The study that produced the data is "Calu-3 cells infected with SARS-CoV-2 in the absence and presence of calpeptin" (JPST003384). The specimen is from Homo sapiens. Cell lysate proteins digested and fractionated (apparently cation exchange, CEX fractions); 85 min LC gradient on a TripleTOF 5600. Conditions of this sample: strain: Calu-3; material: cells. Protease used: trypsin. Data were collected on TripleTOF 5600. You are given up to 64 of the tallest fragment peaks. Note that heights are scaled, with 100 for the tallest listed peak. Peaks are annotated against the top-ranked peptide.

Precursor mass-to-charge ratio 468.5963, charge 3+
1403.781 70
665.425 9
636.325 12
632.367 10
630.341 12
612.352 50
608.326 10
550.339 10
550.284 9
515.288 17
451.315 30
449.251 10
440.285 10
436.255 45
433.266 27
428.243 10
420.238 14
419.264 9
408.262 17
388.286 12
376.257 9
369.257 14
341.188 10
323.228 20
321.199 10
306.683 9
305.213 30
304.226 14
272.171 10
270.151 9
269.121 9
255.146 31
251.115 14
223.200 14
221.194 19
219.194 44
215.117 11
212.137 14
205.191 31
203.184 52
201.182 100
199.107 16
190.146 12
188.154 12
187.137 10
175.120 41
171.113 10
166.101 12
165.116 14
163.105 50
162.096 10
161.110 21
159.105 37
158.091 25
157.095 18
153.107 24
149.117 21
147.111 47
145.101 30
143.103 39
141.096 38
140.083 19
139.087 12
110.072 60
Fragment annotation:
175.120  y1 +R
272.171  y2 +P
515.288  y5 +TAA
612.352  y6 +P
306.683  y6^2
449.251  y8^2 +ER
436.255  b1 +(itraq8)-M
636.325  b3 +AE
158.091  y1-17
255.146  y2-17
408.262  a1
608.326  a3
1403.781  precursor
305.213  tag ion
Potential peptides:
#1 (itraq8)-MAERPTAAPR, 0.99
Mods: an iTRAQ 8-plex tag on the N-terminus
Elemental formula: C52[13C]7H102N19[15N]O17S
Monoisotopic mass: 1402.7658 Da
Precursor error: +0.9 ppm
Explained intensity: 26%
Bond coverage: 7 of 9
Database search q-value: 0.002
Order not shown by the fragments: T6-A8